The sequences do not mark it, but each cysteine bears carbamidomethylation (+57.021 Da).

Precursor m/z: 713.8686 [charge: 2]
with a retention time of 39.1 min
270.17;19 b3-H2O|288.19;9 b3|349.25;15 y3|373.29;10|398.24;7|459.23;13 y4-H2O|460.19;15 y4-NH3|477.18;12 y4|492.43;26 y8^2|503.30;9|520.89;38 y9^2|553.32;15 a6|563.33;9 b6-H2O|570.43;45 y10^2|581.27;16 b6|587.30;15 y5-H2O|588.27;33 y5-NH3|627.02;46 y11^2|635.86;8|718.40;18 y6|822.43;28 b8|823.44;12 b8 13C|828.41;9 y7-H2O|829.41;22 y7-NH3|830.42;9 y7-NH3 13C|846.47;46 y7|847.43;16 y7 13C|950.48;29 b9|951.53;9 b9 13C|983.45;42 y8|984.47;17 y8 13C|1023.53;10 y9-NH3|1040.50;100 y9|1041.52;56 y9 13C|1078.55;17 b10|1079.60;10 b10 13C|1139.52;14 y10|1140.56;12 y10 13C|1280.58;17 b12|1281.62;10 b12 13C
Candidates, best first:
  SSLVGHQIQQSDK (99%)
PTMs: none; Calculated monoisotopic mass: 1425.7212 Da; Intensity explained: 96%; Backbone bonds with an ion: 10 of 12; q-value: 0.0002; Protein's organism: Bdellovibrio bacteriovorus; Neutral mass: 1425.723 Da

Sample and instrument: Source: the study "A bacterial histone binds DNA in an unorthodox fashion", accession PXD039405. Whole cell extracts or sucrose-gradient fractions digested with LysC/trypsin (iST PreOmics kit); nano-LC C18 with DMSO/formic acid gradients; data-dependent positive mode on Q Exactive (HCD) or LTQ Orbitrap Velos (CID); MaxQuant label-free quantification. The sample: organism: Bdellovibrio bacteriovorus; material: cells; extract: sucrose gradient top fraction (soluble cytosolic proteins); method: LTQ Orbitrap Velos, CID, 120 min stepped gradient. The proteins were cleaved with trypsin. Precursors were fragmented using CID. Fragment m/z values are accurate only to about 0.5.